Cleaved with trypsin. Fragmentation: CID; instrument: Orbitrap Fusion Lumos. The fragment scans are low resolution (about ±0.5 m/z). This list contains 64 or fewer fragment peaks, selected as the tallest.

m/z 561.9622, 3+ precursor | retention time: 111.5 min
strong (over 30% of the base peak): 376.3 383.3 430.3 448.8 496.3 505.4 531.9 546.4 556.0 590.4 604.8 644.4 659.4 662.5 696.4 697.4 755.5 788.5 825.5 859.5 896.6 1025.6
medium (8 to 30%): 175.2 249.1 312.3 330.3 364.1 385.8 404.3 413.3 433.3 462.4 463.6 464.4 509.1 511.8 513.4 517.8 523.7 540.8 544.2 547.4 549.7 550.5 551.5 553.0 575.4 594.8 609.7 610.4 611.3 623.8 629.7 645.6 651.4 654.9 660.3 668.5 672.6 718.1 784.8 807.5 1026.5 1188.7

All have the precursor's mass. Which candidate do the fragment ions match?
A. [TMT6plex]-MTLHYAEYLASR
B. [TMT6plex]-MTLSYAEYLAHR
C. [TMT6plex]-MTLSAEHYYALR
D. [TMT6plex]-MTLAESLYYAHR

B: [TMT6plex]-MTLSYAEYLAHR. The number of matched b and y ions is 6 for A, 19 for B, 6 for C and 8 for D.

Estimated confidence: confident
Marked peaks:
- y1, 175.2
- y2, 312.3
- y3, 383.3
- y4, 496.3
- y5, 659.4
- y5++, 330.3
- y6, 788.5
- y7, 859.5
- y7++, 430.3
- y8++, 511.8
- b2, 462.4
- b3, 575.4
- b5, 825.5
- b6, 896.6
- b6++, 448.8
- b7, 1025.6
- b7++, 513.4
- b8, 1188.7
- b8++, 594.8
- b9++, 651.4
- b11++, 755.5
- y6-H2O++, 385.8
- b4-H2O, 644.4
- b5-H2O, 807.5
- b4 or y11++, 662.5
- b4-H2O 13C, 645.6
- y5 13C, 660.3
- b7 13C, 1026.5